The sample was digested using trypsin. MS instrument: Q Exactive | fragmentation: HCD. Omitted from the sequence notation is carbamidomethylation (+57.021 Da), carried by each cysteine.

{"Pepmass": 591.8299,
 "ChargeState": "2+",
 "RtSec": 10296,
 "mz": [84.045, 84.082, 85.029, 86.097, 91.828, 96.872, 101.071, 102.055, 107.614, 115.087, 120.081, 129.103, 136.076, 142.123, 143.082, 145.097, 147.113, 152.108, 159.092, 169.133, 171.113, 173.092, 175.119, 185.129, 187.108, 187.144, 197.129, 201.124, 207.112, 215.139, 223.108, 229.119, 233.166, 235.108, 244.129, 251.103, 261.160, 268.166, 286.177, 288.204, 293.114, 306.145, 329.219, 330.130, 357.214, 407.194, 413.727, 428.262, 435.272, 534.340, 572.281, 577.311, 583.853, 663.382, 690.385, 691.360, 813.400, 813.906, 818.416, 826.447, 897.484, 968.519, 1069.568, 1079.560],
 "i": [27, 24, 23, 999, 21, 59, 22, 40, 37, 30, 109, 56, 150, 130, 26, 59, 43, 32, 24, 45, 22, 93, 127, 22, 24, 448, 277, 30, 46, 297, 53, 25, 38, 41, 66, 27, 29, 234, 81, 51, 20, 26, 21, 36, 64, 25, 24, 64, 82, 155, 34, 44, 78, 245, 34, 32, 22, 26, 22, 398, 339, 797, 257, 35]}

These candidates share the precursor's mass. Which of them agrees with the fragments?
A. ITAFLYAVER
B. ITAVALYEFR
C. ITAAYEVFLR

Answer: C
How many b and y ions does each candidate match? 6 for A, 6 for B and 13 for C.

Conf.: very high
Peaks accounted for: 175.119: y1, 288.204: y2, 435.272: y3, 534.340: y4, 663.382: y5, 826.447: y6, 413.727: y6^2+, 897.484: y7, 968.519: y8, 1069.568: y9, 215.139: b2, 286.177: b3, 357.214: b4, 197.129: b2-18, 268.166: b3-18, 187.144: a2, 329.219: a4, 115.087: int(AA-28), 143.082: int(AA), 145.097: int(TA-28), 173.092: int(TA), 201.124: int(EV-28), 207.112: int(AY-28), 229.119: int(EV), 233.166: int(FL-28), 235.108: int(AY), 244.129: int(TAA), 261.160: int(FL), 293.114: int(YE), 306.145: int(AAY), 407.194: int(TAAY), 84.045: immonium E-18, 86.097: immonium L/I, 102.055: immonium E, 120.081: immonium F, 136.076: immonium Y